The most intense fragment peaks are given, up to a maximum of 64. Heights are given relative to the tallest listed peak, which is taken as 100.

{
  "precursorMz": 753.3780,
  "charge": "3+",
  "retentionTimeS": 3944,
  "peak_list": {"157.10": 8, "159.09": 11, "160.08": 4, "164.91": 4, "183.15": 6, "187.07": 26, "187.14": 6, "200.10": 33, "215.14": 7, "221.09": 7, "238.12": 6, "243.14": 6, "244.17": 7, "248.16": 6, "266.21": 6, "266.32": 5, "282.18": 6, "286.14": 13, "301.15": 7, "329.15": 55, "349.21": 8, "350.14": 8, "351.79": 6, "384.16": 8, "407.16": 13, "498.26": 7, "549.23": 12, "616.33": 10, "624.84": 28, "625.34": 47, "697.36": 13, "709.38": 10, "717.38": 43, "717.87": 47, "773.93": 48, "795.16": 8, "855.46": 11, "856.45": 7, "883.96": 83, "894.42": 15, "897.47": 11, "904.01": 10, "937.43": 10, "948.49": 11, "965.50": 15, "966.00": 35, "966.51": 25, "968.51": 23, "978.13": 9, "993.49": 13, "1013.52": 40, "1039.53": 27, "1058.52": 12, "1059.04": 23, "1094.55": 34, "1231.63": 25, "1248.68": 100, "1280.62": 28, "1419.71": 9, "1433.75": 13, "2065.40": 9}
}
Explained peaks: y(2) 248.16, y(3) 349.21, y(11) 1248.68, y(11)^2+ 624.84, y(13) 1433.75, y(13)^2+ 717.38, y(14)^2+ 773.93, y(15)^2+ 855.46, y(16)^2+ 883.96, y(17)^2+ 965.50, y(19)^2+ 1058.52, b(2) 200.10, b(3) 329.15, b(5) 549.23, y(11)-NH3 1231.63, y(11)-NH3^2+ 616.33, a(3) 301.15, int GE 187.07, int YG 221.09, int YGY 384.16, int GEYG 407.16, y(13)^2+ isotope 717.87
Match: (+43.01)-VGEYGYLGQPNAVRTNFTTK, very strong, 99%
Modifications: carbamylation on the N-terminus; Theoretical neutral mass: 2257.1127 Da; Precursor error: -0.3 ppm; Intensity explained: 53%; Bond coverage: 10 of 19; Protein: Homeobox protein Hox-A1 (HOXA1, P49639); Protein positions: 220-239; Protein's organism: Homo sapiens; Measured neutral mass: 2257.112 Da

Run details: The sample comes from Homo sapiens. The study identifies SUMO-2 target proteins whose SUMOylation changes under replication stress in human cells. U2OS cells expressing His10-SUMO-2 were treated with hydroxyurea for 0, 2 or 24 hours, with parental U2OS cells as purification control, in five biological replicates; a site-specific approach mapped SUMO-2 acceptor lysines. Conditions of this sample: strain: U2OS; treatment: hydroxyurea; time: 2 h; extract: His10-SUMO-2 conjugate purification (denaturing). Digestion of the proteins employed trypsin. The experiment used HCD for fragmentation.